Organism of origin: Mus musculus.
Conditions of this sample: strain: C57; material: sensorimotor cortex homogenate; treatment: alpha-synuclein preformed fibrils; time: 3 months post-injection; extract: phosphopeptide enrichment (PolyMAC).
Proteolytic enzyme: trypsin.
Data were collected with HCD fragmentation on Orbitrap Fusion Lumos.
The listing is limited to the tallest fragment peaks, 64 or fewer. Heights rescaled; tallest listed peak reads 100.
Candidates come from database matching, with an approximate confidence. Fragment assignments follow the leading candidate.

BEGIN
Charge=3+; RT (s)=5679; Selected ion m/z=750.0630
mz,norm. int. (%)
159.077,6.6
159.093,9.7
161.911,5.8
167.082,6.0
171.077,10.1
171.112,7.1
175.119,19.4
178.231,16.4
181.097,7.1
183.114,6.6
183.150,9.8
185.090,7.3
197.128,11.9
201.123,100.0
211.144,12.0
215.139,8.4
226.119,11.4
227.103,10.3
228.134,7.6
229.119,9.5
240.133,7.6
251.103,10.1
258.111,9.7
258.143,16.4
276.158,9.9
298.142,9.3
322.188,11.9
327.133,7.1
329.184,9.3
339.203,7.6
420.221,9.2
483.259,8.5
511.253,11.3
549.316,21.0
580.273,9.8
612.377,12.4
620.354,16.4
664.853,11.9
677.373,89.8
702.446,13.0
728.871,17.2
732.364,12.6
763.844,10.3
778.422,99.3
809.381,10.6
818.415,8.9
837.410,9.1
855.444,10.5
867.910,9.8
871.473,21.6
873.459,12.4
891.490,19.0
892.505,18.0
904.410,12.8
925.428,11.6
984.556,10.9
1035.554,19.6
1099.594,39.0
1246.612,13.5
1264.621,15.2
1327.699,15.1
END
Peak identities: 175.119 y1 +R | 322.188 y2 +F | 549.316 y4 +NL | 620.354 y5 +A | 677.373 y6 +G | 778.422 y7 +T | 1035.554 y10 +GSL | 1264.621 y13 +GGD | 171.112 b2 +LG | 612.377 b6 | 871.473 b8 +C(cam)V | 984.556 b9 +I | 1246.612 y13-H2O | 228.134 IGG internal | 240.133 GSL-H2O internal | 258.143 GSL internal | 329.184 ITN internal
Leading candidate: LGITNLC(cam)VIGGDGSLTGANLFR (0.99)
Elemental formula: C97H162N28O31S | Matched intensity: 41% | Cleavages seen: 11 of 21 | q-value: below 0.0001 | Protein match: ATP-dependent 6-phosphofructokinase, platelet type (Pfkp, Q9WUA3) | Position in protein: 116-137 | Species: Mus musculus | Observed mass: 2247.167 Da | Order not shown by the fragments: L1-G2, I3-L6, C7-V8, G10-D12, G13-L15, N19-L20